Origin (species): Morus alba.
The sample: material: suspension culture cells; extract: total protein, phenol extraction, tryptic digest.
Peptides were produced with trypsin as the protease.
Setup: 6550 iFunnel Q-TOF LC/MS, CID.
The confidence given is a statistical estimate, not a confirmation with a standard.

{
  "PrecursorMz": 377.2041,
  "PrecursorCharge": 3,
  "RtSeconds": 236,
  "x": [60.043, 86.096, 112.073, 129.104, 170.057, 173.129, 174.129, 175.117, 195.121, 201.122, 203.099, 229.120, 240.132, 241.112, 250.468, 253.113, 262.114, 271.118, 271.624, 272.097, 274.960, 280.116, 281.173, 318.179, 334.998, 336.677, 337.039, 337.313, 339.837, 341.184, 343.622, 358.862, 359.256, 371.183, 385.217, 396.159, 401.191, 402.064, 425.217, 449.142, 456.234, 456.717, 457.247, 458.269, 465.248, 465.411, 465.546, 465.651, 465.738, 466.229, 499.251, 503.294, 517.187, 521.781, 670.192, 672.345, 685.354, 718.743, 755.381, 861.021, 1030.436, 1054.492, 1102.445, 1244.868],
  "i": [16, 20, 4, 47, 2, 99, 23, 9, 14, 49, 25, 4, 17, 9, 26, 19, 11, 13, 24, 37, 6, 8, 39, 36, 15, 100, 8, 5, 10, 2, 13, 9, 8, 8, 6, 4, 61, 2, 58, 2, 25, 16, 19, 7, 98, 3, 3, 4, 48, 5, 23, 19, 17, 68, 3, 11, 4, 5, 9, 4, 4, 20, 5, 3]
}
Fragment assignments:
- y1, 175.12
- y5, 672.35
- y5^2, 336.68
- y6^2, 401.19
- y7^2, 465.25
- y8^2, 521.78
- b2, 201.12
- b4, 458.27
- y7-H2O^2, 456.23
- a2, 173.13
- immonium L/I, 86.10
Call: SLKEPERDR 95%
Modified residues: none; Formula: C46H80N16O17; Calculated mass: 1128.5887 Da; Explained intensity: 42%; Protein: 60S ribosomal protein L12 (L484_007651, W9R6G5); Residues: 85-93; Neutral mass: 1128.590 Da